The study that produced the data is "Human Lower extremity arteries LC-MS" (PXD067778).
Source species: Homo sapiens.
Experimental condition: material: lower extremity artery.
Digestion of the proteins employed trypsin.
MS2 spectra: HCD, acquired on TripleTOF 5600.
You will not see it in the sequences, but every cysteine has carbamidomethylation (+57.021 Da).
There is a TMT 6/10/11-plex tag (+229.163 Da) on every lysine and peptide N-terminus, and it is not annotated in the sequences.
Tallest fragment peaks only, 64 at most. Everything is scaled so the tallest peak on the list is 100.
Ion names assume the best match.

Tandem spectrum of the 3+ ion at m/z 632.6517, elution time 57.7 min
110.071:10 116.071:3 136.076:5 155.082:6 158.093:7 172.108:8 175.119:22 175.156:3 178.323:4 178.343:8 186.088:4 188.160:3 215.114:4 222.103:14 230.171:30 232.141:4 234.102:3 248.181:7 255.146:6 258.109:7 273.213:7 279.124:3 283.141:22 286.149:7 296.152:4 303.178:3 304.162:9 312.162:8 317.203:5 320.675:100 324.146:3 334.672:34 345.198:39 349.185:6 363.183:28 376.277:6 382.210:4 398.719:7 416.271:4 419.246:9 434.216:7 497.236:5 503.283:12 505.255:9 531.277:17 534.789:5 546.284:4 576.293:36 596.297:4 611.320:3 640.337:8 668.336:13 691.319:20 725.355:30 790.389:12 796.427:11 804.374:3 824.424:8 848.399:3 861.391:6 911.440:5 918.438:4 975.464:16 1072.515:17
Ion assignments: y1 +R (175.119); y2 +G (232.141); y3 +A (303.178); y4 +M (434.216); y5 +A (505.255); y6 +A (576.293); y7 +D (691.319); y8 +V (790.389); y9 +Q (918.438); y10 +G (975.464); y11 +P (1072.515); b1 +D (345.198); b2 +W (531.277); b3 +H (668.336); b3++ (334.672); b4 +G (725.355); b4++ (363.183); b5 +V (824.424); y1-NH3 (158.093); y2-NH3 (215.114); y3-NH3 (286.149); a1 (317.203); a2 (503.283); a3 (640.337); a5 (796.427); int(PG) (155.082); int(GQ) (186.088); int(DAA) (258.109); int(PGQ) (283.141); int(WH-CO) (296.152); int(WH) (324.146); int(VPGQ) (382.210); int(PGQVD) (497.236); imm H (110.071); cleaved tag (230.171)
Proposed peptide: DWHGVPGQVDAAMAGR
Chance of being right: 99%
Calculated monoisotopic mass: 1894.9311 Da
Mass error: +1.1 ppm
Explained intensity: 64%
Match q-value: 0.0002
Protein: Vitronectin (VTN, P04004)
Residues: 338-353
Precursor neutral mass: 1894.933 Da
Residues whose order the peaks leave open: none